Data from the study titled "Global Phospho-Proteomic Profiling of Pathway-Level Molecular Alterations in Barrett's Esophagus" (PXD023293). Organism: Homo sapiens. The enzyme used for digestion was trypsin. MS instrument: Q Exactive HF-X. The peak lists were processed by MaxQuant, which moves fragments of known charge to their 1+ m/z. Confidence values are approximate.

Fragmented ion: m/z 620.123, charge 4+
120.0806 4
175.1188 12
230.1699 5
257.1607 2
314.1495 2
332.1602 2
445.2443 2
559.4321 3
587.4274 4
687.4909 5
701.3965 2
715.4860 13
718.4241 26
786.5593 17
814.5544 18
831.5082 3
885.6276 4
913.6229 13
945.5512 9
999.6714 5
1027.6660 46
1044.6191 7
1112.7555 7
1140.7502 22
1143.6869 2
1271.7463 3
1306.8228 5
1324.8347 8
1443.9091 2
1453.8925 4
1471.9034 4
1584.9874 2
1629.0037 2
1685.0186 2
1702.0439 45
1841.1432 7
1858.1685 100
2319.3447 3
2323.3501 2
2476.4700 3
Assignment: (+229.16)-VLDK(+229.16)YEDVVQGLQK(+229.16)R [about even]
Annotated peaks:
* 175.1188 = y1
* 1271.7463 = y9
* 1143.6869 = b14-NH3++
* 230.1699 = whole tag